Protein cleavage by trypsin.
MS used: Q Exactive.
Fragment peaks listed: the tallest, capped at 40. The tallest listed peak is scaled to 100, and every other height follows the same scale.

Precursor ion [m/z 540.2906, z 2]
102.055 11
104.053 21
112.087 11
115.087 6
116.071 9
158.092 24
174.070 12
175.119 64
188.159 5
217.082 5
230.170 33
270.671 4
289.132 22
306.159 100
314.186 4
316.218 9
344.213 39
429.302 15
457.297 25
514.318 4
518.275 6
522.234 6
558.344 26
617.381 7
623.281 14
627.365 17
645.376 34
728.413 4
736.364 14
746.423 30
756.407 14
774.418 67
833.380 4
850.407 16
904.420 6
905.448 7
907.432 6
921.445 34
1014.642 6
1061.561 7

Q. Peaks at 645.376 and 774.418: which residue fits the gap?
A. The spacing of 129.042 matches glutamate (E), whose residue mass is 129.043.

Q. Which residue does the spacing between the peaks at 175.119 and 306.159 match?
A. Gap 131.040: methionine (M), residue mass 131.040.

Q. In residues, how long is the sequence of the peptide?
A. It has 7 residues.

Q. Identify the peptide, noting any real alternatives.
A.
* (+229.16)-NITSEMR, probability 99%

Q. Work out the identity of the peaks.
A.
102.055 immonium E
104.053 immonium M
112.087 immonium R-NH3
158.092 y1-NH3
175.119 y1
217.082 int(SE)
230.170 cleaved tag
289.132 y2-NH3
306.159 y2
316.218 a1
344.213 b1
429.302 a2
457.297 b2
522.234 y4
558.344 b3
617.381 a4
623.281 y5
627.365 b4-H2O
645.376 b4
736.364 y6
746.423 a5
756.407 b5-H2O
774.418 b5

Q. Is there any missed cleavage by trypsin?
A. Zero missed sites.

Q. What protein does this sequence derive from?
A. DNA gyrase subunit A (gyrA, P20831), residues 13 to 19 (shared; other genes: 5).